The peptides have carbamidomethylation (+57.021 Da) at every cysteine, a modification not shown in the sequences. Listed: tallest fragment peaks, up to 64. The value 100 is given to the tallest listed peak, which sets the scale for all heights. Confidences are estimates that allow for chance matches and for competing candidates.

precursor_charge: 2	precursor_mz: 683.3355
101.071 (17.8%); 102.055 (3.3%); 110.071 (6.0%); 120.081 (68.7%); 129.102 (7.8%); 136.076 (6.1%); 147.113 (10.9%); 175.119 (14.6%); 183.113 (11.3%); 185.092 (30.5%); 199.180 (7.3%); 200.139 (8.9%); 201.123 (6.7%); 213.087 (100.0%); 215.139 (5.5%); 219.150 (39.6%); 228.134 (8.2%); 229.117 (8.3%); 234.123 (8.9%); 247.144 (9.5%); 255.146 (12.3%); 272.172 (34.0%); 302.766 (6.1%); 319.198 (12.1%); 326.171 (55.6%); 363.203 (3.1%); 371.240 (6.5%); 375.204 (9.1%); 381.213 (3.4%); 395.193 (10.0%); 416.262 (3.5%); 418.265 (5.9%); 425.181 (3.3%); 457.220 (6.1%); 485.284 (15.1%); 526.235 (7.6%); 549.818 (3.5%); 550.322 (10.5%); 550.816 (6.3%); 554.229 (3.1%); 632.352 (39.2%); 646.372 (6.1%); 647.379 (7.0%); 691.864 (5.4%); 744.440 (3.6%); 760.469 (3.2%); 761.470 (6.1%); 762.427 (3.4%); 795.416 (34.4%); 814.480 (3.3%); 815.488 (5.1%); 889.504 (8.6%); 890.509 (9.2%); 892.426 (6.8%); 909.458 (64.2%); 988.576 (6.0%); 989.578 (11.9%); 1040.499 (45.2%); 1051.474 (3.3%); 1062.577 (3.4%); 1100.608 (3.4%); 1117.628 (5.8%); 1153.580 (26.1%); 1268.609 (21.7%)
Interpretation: PDLMNYFNVPR
Reliability: 99%
Close rivals: none
Modified residues: none; Backbone bonds with an ion: 10 of 10; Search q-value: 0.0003; Species: Drosophila melanogaster; Order not fixed by the main ion series: none
Matched peaks: 175.119: y1 +R; 272.172: y2 +P; 371.240: y3 +V; 485.284: y4 +N; 632.352: y5 +F; 795.416: y6 +Y; 909.458: y7 +N; 1040.499: y8 +M; 1153.580: y9 +L; 1268.609: y10 +D; 213.087: b2 +PD; 326.171: b3 +L; 255.146: y2-NH3; 892.426: y7-NH3; 554.229: b5-NH3; 185.092: a2; 201.123: internal DL-CO; 229.117: internal DL; 425.181: internal NYF; 120.081: immonium F; 136.076: immonium Y

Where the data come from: Sample from Drosophila melanogaster. Conditions of this sample: material: flight muscle. The peptides come from proteins digested with trypsin. The instrument in this experiment was Q Exactive HF; ions were fragmented by HCD.